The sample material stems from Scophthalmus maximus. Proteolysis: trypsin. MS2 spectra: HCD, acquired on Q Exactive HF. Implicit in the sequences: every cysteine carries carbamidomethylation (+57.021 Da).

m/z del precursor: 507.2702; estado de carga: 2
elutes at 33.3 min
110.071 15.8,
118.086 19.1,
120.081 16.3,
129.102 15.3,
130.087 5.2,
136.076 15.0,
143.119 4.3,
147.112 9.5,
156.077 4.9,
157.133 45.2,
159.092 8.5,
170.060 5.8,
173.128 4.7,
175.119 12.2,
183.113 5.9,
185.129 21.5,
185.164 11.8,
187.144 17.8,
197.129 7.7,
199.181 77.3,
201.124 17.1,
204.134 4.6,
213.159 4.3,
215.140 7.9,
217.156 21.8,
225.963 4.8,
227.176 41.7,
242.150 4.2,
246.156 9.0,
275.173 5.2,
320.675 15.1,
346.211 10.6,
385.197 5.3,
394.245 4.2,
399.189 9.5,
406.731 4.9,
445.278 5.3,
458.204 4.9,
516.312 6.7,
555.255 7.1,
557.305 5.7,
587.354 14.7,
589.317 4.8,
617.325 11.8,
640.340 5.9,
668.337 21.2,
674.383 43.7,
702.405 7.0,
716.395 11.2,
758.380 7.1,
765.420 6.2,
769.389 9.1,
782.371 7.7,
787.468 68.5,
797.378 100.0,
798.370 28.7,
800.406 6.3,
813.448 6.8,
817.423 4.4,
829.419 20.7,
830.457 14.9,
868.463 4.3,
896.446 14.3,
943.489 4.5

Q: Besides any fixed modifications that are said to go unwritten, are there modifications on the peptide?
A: Nope.

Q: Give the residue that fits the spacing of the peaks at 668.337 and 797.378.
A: The gap is 129.041, which matches glutamate (E), residue mass 129.043.

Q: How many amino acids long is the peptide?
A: Length: 9 residues.

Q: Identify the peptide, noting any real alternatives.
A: ADRDPLEVV, 90%

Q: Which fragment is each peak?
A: y1 = 118.09; y2 = 217.16; b4 = 458.20; b5 = 555.26; b6 = 668.34; b7 = 797.38; b7++ = 399.19; b8 = 896.45; a6 = 640.34; a7 = 769.39
Likely interfering peptide: LIISAAVAAGK, 2+, precursor 507.32. Ions: y1 = 147.11; y2 = 204.13; b2 = 227.18; y3 = 275.17; y4 = 346.21; y5 = 445.28; y6 = 516.31; y7 = 587.35; y8 = 674.38; y9 = 787.47